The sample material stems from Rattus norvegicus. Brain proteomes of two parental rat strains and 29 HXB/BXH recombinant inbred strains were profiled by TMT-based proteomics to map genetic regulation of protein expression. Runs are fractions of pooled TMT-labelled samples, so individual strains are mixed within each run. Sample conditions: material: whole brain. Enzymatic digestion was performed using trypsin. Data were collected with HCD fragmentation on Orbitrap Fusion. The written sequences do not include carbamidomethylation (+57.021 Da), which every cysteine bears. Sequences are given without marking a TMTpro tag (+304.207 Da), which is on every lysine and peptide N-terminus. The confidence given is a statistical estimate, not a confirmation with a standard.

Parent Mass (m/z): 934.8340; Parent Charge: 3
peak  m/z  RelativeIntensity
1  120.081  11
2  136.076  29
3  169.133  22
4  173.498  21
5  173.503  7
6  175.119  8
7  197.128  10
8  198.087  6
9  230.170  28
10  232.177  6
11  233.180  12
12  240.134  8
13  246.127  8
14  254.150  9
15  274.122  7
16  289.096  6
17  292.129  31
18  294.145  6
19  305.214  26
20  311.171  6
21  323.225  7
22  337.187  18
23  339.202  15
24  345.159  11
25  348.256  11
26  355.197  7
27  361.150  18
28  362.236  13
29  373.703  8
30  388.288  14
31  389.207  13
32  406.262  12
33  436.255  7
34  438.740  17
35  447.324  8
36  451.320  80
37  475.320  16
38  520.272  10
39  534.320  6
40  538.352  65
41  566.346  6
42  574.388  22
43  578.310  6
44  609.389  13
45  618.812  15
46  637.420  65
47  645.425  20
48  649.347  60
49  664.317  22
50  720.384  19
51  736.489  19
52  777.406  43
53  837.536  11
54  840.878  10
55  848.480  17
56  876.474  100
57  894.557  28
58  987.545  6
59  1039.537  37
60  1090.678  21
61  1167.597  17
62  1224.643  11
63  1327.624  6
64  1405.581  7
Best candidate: TQDAGVYQCLASNPVGTVVSK
Posterior probability: 99%
Modified residues: only the fixed ones
Chemical formula: C109[13C]14H202N28[15N]4O39S
Backbone bonds with an ion: 16 of 20
Protein's organism: Rattus norvegicus
Precursor neutral mass: 2801.480 Da
Order not shown by the fragments: L10-N13, P14-V15
Assigned peaks: 876.474: b6 | 451.320: y1 | 538.352: y2 | 637.420: y3 | 649.347: b3 | 777.406: b5 | 1039.537: b7 | 292.129: int YQ | 136.076: immonium Y | 894.557: y6 | 305.214: cleaved tag | 169.133: int PV-CO | 1090.678: y8 | 736.489: y4 | 720.384: b4 | 1167.597: b8 | 848.480: a6 | 406.262: b1 | 837.536: y5 | 345.159: int CLA | 197.128: int PV | 254.150: int PVG | 246.127: int CL-CO | 274.122: int CL | 355.197: int PVGT | 534.320: b2 | 311.171: int NPV | 1327.624: b9 | 289.096: int QC